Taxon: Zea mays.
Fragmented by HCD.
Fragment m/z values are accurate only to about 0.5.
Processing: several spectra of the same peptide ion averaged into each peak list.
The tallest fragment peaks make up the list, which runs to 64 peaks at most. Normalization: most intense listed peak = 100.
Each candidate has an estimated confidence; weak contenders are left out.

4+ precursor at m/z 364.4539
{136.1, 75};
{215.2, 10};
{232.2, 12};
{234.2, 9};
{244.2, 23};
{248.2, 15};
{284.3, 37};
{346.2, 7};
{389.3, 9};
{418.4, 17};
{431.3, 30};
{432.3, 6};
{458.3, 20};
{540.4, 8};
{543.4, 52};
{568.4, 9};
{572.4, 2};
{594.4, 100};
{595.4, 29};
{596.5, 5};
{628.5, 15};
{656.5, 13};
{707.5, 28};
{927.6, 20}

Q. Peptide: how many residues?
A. A total of 13 residues.

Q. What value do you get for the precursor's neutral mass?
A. 1453.786 Da, from (m/z − 1.00728) × 4.

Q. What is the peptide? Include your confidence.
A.
1. IGIM(+15.99)PGYIHKPGR 99%

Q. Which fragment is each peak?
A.
imm(Y): 136.1
y2-NH3: 215.2
y2: 232.2
b3: 284.3
b4 or b8++: 431.3
y5: 594.4
y5 isotope: 595.4
y6: 707.5
y8: 927.6

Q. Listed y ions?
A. y2, y5, y6 and y8.

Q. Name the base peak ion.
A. The signal at m/z 594.4 is annotated y5: the last 5 residues (HKPGR), charge 1+.

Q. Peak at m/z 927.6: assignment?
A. Assignment for m/z 927.6: y8, i.e. the last 8 residues (GYIHKPGR), charge 1+.

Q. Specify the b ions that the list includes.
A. b3.